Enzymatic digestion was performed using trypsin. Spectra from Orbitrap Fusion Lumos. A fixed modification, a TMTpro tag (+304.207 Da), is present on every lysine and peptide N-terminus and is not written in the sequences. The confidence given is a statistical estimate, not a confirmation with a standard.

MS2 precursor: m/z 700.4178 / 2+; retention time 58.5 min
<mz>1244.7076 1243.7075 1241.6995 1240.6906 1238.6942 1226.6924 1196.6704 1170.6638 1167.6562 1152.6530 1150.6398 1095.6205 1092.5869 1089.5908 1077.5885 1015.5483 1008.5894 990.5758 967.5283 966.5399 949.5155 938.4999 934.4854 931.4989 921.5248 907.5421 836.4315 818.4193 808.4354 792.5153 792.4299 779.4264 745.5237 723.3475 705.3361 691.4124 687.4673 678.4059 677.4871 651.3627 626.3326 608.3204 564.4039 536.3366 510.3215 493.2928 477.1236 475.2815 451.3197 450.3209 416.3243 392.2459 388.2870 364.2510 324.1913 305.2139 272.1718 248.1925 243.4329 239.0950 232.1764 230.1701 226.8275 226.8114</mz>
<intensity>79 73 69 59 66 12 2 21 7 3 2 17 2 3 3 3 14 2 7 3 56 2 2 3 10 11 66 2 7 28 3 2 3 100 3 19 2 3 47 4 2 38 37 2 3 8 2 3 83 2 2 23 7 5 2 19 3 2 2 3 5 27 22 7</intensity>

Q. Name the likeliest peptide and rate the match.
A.
1. STDDLLK, probability 99%

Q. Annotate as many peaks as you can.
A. 723.35: b_4+, 451.32: y_1+, 836.43: b_5+, 949.52: b_6+, 677.49: y_3+, 608.32: b_3+, 564.40: y_2+, 792.52: y_4+, 392.25: b_1+, 691.41: p-H2O++, 305.21: whole tag, 1008.59: y_6+, 907.54: y_5+, 921.52: a_6+, 493.29: b_2+, 808.44: a_5+, 364.25: a_1+, 705.34: b_4-H2O+, 931.50: b_6-H2O+, 475.28: b_2-H2O+, 818.42: b_5-H2O+, 990.58: y_6-H2O+

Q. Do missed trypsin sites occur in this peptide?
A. It has none.

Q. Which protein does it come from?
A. fructose-bisphosphate aldolase (fba, Q6MKP8), residues 258 to 264.

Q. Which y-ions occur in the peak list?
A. y1, y2, y3, y4, y5 and y6.